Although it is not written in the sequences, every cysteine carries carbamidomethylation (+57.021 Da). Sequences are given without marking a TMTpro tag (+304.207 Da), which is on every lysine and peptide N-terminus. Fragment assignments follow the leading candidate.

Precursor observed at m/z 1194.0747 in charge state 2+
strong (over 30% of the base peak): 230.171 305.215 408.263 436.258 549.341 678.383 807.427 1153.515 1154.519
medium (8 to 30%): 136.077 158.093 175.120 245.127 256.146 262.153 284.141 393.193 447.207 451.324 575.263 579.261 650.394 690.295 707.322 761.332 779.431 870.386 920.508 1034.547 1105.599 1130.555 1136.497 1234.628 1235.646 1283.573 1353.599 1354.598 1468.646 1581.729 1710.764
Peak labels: y1 = 175.120, y2 = 262.153, y3 = 393.193, y5 = 579.261, y6 = 707.322, y7 = 870.386, y9 = 1153.515, y11 = 1353.599, b1 = 436.258, b2 = 549.341, b3 = 678.383, b4 = 807.427, b5 = 920.508, b6 = 1034.547, b7 = 1105.599, b8 = 1234.628, y1-17 = 158.093, y2-17 = 245.127, y6-17 = 690.295, y9-17 = 1136.497, a1 = 408.263, a3 = 650.394, a4 = 779.431, internal-PW-28 = 256.146, internal-PW = 284.141, internal-PWY = 447.207, internal-PWYQ = 575.263, internal-PWYQGE = 761.332, Y immonium = 136.077, tag ion = 305.215, y9 13C = 1154.519, y11 13C = 1354.598
Interpretation: MLEELNAEPWYQGEMSR, 99%
Molecular formula: C98[13C]7H160N24[15N]2O33S2; Matched intensity: 88%; Bond coverage: 14 of 16; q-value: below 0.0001; Protein match: SHC-transforming protein 3 (Shc3, Q61120); Neutral mass: 2386.135 Da; Residues whose order the peaks leave open: P9-W10, G13-E14

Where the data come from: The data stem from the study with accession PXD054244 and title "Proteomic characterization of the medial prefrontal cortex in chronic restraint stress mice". The sample was prepared from Mus musculus. Recorded for this sample: material: medial prefrontal cortex. The digesting enzyme was trypsin. Note that the instrument was Orbitrap Fusion Lumos.